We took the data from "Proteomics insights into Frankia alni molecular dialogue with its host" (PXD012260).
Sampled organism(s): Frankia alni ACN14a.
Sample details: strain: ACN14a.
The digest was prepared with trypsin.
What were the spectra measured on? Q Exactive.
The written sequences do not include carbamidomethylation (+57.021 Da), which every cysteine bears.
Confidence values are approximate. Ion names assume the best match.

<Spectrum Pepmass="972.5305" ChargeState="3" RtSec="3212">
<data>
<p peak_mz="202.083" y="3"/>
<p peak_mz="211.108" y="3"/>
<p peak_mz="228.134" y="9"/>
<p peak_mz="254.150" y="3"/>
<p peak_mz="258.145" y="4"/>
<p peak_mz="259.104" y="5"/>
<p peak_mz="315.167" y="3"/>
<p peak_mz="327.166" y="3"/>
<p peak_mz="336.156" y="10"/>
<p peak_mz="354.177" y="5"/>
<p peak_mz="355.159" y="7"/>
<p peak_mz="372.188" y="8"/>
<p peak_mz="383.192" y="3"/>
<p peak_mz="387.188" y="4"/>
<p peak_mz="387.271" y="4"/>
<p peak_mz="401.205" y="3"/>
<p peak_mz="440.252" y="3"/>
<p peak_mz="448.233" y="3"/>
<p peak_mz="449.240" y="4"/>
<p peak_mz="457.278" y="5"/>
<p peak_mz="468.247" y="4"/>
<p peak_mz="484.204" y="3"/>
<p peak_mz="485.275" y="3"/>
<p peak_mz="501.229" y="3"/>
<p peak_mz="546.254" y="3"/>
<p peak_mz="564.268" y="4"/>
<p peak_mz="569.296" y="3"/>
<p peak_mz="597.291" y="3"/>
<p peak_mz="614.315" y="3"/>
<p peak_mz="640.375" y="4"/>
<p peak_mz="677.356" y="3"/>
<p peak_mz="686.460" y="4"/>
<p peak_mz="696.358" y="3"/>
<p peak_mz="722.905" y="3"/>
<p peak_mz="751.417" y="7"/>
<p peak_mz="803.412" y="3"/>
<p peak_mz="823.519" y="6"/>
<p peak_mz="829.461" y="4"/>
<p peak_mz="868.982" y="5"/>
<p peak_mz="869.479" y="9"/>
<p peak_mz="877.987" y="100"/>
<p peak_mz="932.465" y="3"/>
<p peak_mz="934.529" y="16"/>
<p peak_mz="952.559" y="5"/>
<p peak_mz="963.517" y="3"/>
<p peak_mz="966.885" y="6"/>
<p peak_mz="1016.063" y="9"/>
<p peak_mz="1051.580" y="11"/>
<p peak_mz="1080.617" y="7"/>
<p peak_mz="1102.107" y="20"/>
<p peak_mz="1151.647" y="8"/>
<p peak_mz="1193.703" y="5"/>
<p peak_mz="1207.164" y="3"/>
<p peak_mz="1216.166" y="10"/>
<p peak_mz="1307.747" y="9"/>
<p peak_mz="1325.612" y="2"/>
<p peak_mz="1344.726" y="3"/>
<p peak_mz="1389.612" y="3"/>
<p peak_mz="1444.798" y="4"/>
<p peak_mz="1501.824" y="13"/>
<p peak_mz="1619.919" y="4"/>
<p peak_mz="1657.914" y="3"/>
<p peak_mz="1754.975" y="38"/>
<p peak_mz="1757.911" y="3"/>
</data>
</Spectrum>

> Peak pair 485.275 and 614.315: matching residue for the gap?
The residue mass of glutamate (E) is 129.043, which matches the gap of 129.040.

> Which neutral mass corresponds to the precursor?
It is 2914.570 Da, since (m/z − 1.00728) × 3 gives that value.

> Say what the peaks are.
387.271 -> y3+, 686.460 -> y6+, 823.519 -> y7+, 952.559 -> y8+, 1080.617 -> y9+, 1193.703 -> y10+, 1307.747 -> y11+, 1444.798 -> y12+, 722.905 -> y12++, 1501.824 -> y13+, 751.417 -> y13++, 1657.914 -> y15+, 829.461 -> y15++, 1754.975 -> y16+, 877.987 -> y16++, 934.529 -> y17++, 1016.063 -> y18++, 1051.580 -> y19++, 1102.107 -> y20++, 1151.647 -> y21++, 1216.166 -> y22++, 1344.726 -> y25++, 228.134 -> b2+, 315.167 -> b3+, 372.188 -> b4+, 485.275 -> b5+, 614.315 -> b6+, 868.982 -> y16-H2O++, 869.479 -> y16-NH3++, 1207.164 -> y22-H2O++, 211.108 -> b2-NH3+, 354.177 -> b4-H2O+, 355.159 -> b4-NH3+, 468.247 -> b5-NH3+, 597.291 -> b6-NH3+, 696.358 -> b7-NH3+, 457.278 -> a5+, 202.083 -> NS internal, 254.150 -> PGV internal, 258.145 -> SGI internal, 259.104 -> NSG internal, 336.156 -> TAY internal, 387.188 -> SGIE internal, 401.205 -> EVTA internal, 448.233 -> PGVGH internal, 449.240 -> TAYI internal

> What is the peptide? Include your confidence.
LNSGIEVTAYIPGVGHNLQEHSIVLVR (confidence 99%)

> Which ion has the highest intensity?
Peak at m/z 877.987, assigned y16++: the last 16 residues (PGVGHNLQEHSIVLVR), charge 2+.

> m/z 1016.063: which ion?
Ion y18++ is the peak at m/z 1016.063: the last 18 residues (YIPGVGHNLQEHSIVLVR), charge 2+.